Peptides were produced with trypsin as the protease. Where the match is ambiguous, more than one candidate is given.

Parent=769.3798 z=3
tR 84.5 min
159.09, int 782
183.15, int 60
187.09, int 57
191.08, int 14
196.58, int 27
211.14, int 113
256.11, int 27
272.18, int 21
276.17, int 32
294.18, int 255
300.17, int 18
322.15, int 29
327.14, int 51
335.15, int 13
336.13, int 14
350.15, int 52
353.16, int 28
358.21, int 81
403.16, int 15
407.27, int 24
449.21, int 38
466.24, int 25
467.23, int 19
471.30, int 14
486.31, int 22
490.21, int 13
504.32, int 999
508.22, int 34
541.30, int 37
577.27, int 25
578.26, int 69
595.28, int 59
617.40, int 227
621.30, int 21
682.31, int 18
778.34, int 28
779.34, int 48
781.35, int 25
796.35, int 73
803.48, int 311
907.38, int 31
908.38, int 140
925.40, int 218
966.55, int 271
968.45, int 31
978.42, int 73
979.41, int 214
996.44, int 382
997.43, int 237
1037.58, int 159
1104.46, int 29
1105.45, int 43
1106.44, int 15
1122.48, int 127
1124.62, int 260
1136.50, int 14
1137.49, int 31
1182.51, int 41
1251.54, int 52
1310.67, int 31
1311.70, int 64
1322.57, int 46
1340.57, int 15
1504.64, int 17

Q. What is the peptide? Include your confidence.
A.
1) QSHLESNEAWSAYWLPIFK (99%)

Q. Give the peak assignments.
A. y4+ 504.32, immonium W 159.09, b9+ 996.44, y6+ 803.48, y7+ 966.55, y9+ 1124.62, y2+ 294.18, y5+ 617.40, b8+ 925.40, b9-NH3+ 979.41, y8+ 1037.58, b8-NH3+ 908.38, internal-LP 211.14, internal-PIF 358.21, b7+ 796.35, b9-H2O+ 978.42, b5-NH3+ 578.26, internal-LP-CO 183.15, b5+ 595.28, internal-YW 350.15, b11-H2O+ 1251.54, b7-NH3+ 779.34, b12-H2O+ 1322.57, b10+ 1182.51, b4-NH3+ 449.21, internal-WSAY 508.22, y2-H2O+ 276.17, b8-H2O+ 907.38, a9+ 968.45, b7-H2O+ 778.34, b3+ 353.16, b4+ 466.24, b5-H2O+ 577.27, y3+ 407.27, y4-H2O+ 486.31, internal-WL-CO 272.18, internal-WL 300.17, b6+ 682.31, b12+ 1340.57, internal-LPIF 471.30, b3-NH3+ 336.13, b3-H2O+ 335.15, b9-NH3++ 490.21

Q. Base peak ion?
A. The signal at m/z 504.32 corresponds to y4+, namely the last 4 residues (PIFK), charge 1+.

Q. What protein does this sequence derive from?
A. SEC7 domain-containing protein (SMACR_03809, A0A8S9A345), residues 1396 to 1414.